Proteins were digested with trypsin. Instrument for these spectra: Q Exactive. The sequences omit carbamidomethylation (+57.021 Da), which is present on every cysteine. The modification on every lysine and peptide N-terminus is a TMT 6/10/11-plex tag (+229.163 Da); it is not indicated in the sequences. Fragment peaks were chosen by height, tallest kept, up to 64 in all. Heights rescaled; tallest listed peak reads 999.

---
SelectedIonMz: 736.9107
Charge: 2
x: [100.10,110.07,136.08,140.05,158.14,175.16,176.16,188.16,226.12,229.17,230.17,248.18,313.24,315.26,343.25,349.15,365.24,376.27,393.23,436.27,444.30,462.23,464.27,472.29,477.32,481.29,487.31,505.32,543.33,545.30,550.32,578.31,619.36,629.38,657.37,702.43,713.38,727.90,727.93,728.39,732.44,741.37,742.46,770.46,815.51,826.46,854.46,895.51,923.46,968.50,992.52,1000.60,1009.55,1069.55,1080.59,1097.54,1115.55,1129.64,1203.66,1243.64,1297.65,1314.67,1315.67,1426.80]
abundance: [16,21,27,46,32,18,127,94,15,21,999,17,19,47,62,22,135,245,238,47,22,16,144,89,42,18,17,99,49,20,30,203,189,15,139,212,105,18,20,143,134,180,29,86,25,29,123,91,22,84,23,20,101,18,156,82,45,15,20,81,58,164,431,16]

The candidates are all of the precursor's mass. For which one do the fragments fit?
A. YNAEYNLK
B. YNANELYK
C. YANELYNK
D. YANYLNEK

Choose D, YANYLNEK.

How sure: very strong
Peak identities: 376.27 (y1); 505.32 (y2); 619.36 (y3); 732.44 (y4); 895.51 (y5); 1009.55 (y6); 1080.59 (y7); 393.23 (b1); 464.27 (b2); 578.31 (b3); 741.37 (b4); 854.46 (b5); 968.50 (b6); 1097.54 (b7); 487.31 (y2-H2O); 992.52 (y6-NH3); 365.24 (a1); 436.27 (a2); 550.32 (a3); 713.38 (a4); 826.46 (a5); 1069.55 (a7); 727.90 (p-H2O(2+)); 728.39 (p-NH3(2+)); 349.15 (internal ANY); 462.23 (internal ANYL); 136.08 (imm(Y)); 230.17 (tag ion)